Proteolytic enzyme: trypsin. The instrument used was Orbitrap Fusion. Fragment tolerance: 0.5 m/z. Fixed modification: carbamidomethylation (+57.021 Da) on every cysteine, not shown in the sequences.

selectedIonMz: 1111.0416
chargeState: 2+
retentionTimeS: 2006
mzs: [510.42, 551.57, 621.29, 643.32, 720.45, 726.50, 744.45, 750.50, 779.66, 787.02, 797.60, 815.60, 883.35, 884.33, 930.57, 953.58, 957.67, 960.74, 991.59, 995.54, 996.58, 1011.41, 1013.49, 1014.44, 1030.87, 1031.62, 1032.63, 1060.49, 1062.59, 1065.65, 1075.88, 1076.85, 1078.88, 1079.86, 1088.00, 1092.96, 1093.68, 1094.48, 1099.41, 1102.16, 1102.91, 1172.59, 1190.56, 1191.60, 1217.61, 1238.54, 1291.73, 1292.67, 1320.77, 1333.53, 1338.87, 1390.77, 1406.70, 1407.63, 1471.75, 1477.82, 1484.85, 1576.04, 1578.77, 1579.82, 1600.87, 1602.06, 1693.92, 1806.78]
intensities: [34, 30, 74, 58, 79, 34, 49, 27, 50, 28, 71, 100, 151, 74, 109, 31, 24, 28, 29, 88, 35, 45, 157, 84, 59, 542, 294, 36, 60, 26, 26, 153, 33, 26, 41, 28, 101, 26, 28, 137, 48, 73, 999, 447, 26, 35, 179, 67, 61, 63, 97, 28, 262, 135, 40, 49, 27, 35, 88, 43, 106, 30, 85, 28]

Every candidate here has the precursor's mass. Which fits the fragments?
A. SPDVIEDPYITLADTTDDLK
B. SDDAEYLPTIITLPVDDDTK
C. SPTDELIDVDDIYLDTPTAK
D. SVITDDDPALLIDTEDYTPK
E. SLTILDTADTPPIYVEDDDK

The answer is E, SLTILDTADTPPIYVEDDDK. In terms of matched b and y ions, the counts are 2 for A, 0 for B, 2 for C, 0 for D and 21 for E.

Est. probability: 99%
Peak annotations: 510.42 is b5-H2O; 621.29 is y5; 643.32 is b6; 720.45 is y6; 726.50 is b7-H2O; 744.45 is b7; 797.60 is b8-H2O; 815.60 is b8; 883.35 is y7; 884.33 is y7 13C; 930.57 is b9; 960.74 is y17²⁺; 1013.49 is b10-H2O; 1014.44 is b10-H2O 13C; 1031.62 is b10; 1032.63 is b10 13C; 1093.68 is y9; 1094.48 is y9 13C; 1102.16 is prec-H2O²⁺; 1172.59 is y10-H2O; 1190.56 is y10; 1191.60 is y10 13C; 1291.73 is y11; 1292.67 is y11 13C; 1320.77 is b13-H2O; 1338.87 is b13; 1406.70 is y12; 1407.63 is y12 13C; 1477.82 is y13; 1578.77 is y14; 1579.82 is y14 13C; 1600.87 is b15; 1602.06 is b15 13C; 1693.92 is y15; 1806.78 is y16